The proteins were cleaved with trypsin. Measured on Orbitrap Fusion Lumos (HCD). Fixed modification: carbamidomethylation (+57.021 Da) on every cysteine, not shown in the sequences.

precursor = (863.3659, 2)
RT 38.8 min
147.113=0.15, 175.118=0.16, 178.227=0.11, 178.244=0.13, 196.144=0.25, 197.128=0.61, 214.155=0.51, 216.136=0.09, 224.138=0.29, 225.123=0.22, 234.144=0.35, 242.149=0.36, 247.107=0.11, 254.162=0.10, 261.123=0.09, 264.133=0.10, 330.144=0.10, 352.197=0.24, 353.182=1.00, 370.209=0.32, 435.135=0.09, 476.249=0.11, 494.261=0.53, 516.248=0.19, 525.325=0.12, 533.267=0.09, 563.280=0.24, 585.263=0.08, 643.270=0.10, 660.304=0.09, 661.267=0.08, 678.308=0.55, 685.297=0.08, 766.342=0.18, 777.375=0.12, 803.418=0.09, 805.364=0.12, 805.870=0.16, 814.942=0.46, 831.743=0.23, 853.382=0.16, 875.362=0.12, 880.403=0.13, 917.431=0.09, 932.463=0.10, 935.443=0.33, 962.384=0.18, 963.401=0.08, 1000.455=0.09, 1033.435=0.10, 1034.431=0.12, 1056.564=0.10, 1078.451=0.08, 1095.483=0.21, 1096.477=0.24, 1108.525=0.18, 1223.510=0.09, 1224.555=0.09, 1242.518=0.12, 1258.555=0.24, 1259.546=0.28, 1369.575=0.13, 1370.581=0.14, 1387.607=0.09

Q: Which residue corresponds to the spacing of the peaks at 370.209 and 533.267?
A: It works out to 163.058, which fits tyrosine (Y) (residue mass 163.063).

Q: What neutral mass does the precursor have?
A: In daltons, 1724.717, from (m/z − 1.00728) × 2.

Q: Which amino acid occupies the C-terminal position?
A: Lysine, K.

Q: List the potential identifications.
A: QLQYCASVDS(ph)PYSK (99%)

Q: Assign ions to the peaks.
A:
* 147.113 = y1
* 234.144 = y2
* 494.261 = y4
* 661.267 = y5
* 875.362 = y7
* 962.384 = y8
* 1033.435 = y9
* 242.149 = b2
* 370.209 = b3
* 533.267 = b4
* 216.136 = y2-H2O
* 476.249 = y4-H2O
* 563.280 = y5-H3PO4
* 678.308 = y6-H3PO4
* 777.375 = y7-H3PO4
* 935.443 = y9-H3PO4
* 1095.483 = y10-H3PO4
* 1258.555 = y11-H3PO4
* 224.138 = b2-H2O
* 225.123 = b2-NH3
* 352.197 = b3-H2O
* 353.182 = b3-NH3
* 516.248 = b4-NH3
* 214.155 = a2
* 261.123 = internal PY
* 1034.431 = y9 M+1
* 1096.477 = y10-H3PO4 M+1

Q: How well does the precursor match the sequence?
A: The mass error is +3.2 ppm, as the calculated m/z is 863.3631.

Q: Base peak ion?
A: It is b3-NH3 at m/z 353.182: the first 3 residues (QLQ), charge 1+ after loss of ammonia.